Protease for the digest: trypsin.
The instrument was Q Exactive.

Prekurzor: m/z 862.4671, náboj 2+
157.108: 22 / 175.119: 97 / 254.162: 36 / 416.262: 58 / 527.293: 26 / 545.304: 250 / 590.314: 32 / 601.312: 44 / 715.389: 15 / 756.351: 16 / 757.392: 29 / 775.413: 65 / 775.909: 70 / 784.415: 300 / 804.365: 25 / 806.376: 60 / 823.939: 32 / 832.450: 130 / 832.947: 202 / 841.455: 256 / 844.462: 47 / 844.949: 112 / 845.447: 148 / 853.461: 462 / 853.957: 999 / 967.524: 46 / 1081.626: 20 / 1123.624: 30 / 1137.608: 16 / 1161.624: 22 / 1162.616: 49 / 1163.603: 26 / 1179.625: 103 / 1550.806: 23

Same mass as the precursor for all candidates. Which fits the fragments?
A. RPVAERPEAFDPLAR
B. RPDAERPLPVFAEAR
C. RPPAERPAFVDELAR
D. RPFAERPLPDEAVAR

Answer: D

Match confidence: 0.99
Fragment annotation: 157.11 is y1-H2O, 175.12 is y1, 254.16 is b2, 416.26 is y4, 527.29 is y5-H2O, 545.30 is y5, 590.31 is b10^2, 601.31 is b5, 757.39 is y7, 775.41 is b14^2, 775.91 is y14-NH3^2, 784.42 is y14^2, 853.46 is p-H2O^2, 853.96 is p-NH3^2, 967.52 is y9, 1123.62 is y10, 1161.62 is b10-H2O, 1162.62 is b10-NH3, 1179.63 is b10, 1550.81 is y14-NH3